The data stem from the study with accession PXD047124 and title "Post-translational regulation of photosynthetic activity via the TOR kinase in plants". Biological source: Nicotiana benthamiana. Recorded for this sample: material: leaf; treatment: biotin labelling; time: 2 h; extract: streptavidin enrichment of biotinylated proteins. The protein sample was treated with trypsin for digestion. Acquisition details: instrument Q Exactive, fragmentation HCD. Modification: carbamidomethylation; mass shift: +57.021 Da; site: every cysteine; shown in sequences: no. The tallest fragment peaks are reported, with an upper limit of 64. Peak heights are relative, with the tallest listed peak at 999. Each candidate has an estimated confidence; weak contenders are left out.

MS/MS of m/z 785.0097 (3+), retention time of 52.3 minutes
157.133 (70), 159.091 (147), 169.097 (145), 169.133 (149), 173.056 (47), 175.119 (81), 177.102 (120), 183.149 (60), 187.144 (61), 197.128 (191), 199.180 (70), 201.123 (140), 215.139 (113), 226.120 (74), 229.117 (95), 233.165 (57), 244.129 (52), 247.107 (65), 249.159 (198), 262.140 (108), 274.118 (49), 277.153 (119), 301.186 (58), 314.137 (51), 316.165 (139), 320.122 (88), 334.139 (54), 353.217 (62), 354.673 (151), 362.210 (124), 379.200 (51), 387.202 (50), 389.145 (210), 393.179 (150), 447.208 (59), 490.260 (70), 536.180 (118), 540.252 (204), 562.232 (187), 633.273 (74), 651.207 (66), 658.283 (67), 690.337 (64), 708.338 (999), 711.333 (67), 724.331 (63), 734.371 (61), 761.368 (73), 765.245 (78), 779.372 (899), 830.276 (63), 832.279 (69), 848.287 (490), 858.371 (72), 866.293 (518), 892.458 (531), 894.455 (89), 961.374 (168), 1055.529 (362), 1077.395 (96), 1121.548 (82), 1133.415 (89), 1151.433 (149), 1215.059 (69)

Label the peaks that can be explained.
262.140: y2 +DK, 393.179: y3 +M, 540.252: y4 +F, 708.338: y6 +PA, 354.673: y6^2, 779.372: y7 +A, 892.458: y8 +I, 1055.529: y9 +Y, 389.145: b3 +[Gln->pyro-Glu]-QYN, 536.180: b4 +M[Oxidation], 651.207: b5 +D, 765.245: b6 +N, 866.293: b7 +T, 1151.433: b10 +LDG, 244.129: y2-H2O, 690.337: y6-H2O, 761.368: y7-H2O, 848.287: b7-H2O, 961.374: b8-H2O, 1077.395: b9-NH3, 1133.415: b10-H2O, 247.107: a2, 169.097: int AP, 173.056: int DG, 187.144: int TL-CO, 197.128: int TL-H2O, 201.123: int LD-CO, 215.139: int TL, 229.117: int LD, 249.159: int YI-CO, 277.153: int YI, 316.165: int PAF, 320.122: int DGF, 353.217: int IAPA, 387.202: int APAF, 447.208: int PAFM, 562.232: int PAFMD

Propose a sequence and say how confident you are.
[Gln->pyro-Glu]-QYNM[Oxidation]DNTLDGFYIAPAFMDK (99%)